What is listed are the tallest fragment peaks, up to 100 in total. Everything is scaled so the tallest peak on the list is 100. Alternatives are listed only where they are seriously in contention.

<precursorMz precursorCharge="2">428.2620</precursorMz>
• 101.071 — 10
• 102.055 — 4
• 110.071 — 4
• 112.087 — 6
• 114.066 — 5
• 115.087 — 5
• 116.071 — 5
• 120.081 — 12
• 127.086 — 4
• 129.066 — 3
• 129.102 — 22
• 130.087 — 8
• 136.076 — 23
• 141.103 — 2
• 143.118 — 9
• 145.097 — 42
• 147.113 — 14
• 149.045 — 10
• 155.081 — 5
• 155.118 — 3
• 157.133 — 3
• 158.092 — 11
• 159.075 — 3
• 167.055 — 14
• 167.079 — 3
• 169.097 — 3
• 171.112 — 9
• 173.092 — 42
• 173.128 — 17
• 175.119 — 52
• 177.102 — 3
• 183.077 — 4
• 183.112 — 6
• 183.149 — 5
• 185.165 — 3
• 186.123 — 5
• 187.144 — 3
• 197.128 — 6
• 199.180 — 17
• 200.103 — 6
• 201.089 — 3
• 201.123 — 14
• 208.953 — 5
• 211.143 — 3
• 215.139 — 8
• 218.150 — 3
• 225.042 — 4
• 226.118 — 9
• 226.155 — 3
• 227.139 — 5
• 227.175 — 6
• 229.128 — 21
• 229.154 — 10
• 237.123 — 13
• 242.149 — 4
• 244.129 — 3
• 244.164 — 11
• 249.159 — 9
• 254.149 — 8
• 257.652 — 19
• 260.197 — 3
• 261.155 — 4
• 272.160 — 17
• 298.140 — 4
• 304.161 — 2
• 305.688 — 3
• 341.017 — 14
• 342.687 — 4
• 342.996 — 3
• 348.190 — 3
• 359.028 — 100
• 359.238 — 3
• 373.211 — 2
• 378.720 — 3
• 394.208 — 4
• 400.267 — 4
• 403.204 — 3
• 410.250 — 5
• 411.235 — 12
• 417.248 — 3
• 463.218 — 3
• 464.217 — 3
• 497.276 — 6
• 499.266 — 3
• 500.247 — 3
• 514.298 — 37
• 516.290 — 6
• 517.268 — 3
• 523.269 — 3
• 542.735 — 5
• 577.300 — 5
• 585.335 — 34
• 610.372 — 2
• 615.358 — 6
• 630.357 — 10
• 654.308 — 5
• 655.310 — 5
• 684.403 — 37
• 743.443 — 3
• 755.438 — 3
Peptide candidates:
* KDRPLAR (0.35)
* GLAVPELR at M+1 (0.15)
* another sequence or form (0.50)
Another sequence also explains some of the peaks.
Annotation, assuming the first: 175.119 is y1, 229.128 is y2-NH3, 158.092 is y1-NH3, 226.118 is b2-H2O, 497.276 is b4, 112.087 is immonium R-NH3, 305.688 is b5 2+, 359.238 is y3, 244.129 is b2, 610.372 is b5

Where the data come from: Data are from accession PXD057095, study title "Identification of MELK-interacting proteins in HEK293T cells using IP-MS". The sample was sourced from Homo sapiens. Digest: trypsin. Spectra from Q Exactive HF, fragmentation method HCD.